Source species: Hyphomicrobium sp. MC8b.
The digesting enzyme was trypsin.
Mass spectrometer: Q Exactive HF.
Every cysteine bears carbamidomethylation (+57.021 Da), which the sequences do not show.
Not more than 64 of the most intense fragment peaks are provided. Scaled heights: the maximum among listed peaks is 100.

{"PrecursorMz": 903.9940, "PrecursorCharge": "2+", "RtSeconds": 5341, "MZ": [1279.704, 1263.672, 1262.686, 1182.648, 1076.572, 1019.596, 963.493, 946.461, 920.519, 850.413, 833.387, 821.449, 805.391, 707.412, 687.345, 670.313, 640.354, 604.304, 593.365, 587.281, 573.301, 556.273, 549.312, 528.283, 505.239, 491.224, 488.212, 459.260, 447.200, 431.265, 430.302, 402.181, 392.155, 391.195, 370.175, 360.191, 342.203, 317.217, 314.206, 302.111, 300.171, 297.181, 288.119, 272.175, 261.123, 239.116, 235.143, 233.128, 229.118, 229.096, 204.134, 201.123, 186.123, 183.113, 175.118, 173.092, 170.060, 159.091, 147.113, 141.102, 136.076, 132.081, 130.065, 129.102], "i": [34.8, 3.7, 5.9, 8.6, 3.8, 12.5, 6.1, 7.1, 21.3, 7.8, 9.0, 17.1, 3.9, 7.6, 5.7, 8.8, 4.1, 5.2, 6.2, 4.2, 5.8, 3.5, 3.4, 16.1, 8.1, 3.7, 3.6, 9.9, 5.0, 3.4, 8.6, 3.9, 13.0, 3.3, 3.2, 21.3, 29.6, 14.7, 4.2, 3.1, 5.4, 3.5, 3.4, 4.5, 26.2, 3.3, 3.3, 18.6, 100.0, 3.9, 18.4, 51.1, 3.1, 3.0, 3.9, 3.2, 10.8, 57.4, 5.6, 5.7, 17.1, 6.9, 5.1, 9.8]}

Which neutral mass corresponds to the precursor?
With 1.00728 as the proton mass, (m/z − 1.00728) × 2 = 1805.973 Da.

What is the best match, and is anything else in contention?
DLIWPYVVNNYLLGK (confidence 99%)

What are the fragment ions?
y1 (147.113) | y2 (204.134) | y3 (317.217) | y4 (430.302) | y5 (593.365) | y6 (707.412) | y7 (821.449) | y8 (920.519) | y9 (1019.596) | y10 (1182.648) | y11 (1279.704) | y11^2 (640.354) | b2 (229.118) | b3 (342.203) | b4 (528.283) | y1-H2O (129.102) | y2-H2O (186.123) | y11-NH3 (1262.686) | a2 (201.123) | a3 (314.206) | internal PY-CO (233.128) | internal PY (261.123) | internal IW-CO (272.175) | internal IW (300.171) | internal PYV (360.191) | internal NYL (391.195) | internal NNY (392.155) | internal WPY (447.200) | internal PYVV (459.260) | internal VNNY (491.224) | internal NNYL (505.239) | internal PYVVN (573.301) | internal PYVVNN (687.345) | immonium Y (136.076) | immonium W (159.091)

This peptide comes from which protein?
Polyhydroxyalkanoate synthase (SAMN04488557_1554, A0A1I7NCB3, Hyphomicrobium facile), residues 418 to 432.

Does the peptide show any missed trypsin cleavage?
Count: 0.

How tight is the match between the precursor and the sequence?
m/z calculated: 903.9931. Resulting error: +1.0 ppm.